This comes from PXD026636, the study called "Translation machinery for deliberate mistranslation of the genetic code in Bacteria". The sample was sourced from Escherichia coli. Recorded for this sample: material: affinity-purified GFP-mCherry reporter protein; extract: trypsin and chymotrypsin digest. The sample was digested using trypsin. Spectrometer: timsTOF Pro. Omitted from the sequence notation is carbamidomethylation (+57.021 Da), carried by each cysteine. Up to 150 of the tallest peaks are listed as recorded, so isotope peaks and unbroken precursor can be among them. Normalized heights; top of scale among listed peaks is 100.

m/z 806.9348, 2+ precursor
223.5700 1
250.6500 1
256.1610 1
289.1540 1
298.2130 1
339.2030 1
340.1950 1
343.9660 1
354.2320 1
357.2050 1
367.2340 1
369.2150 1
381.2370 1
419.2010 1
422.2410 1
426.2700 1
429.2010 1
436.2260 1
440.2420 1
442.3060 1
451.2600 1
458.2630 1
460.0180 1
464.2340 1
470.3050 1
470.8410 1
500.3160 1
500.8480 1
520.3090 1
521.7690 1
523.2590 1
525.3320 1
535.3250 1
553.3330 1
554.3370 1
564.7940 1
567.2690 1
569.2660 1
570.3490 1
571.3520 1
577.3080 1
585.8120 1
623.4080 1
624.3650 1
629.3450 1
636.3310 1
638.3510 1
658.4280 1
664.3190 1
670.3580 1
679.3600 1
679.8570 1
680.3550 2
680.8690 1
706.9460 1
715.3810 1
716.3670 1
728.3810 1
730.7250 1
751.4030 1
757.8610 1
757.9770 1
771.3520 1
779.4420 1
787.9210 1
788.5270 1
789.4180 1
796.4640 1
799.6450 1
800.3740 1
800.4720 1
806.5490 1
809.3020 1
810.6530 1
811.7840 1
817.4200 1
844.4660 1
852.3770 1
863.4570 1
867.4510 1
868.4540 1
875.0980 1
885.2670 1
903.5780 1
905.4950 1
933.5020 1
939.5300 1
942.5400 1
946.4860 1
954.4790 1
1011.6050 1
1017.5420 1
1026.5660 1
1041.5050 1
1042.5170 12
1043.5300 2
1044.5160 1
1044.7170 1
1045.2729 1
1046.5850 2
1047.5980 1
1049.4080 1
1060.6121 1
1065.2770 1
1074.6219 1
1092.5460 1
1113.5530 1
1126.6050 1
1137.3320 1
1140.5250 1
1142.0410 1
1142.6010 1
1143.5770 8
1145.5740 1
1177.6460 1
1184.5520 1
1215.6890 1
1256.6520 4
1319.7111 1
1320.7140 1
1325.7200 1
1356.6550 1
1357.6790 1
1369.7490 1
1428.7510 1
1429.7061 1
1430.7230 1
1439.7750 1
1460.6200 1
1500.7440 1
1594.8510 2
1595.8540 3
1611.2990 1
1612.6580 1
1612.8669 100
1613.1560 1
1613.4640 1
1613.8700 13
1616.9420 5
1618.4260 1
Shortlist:
  LAATITPQHLMFNR (0.99)
Modifications: none
Monoisotopic mass: 1611.8555 Da
Bonds covered: 9 of 13
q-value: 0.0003
Observed mass: 1611.855 Da
Peak assignments: y3+ = 436.2260; y4+ = 567.2690; y5+ = 680.3550; y6+ = 817.4200; y8+ = 1042.5170; y8++ = 521.7690; y9+ = 1143.5770; y10+ = 1256.6520; y11+ = 1357.6790; y11++ = 679.3600; y12+ = 1428.7510; b3+ = 256.1610; b4+ = 357.2050; b8+ = 796.4640; b9+ = 933.5020; b10+ = 1046.5850; b11+ = 1177.6460; y3-NH3+ = 419.2010; y6-NH3+ = 800.3740; y11-H2O++ = 670.3580; b4-H2O+ = 339.2030; b6-H2O+ = 553.3330; b6-H2O+ isotope = 554.3370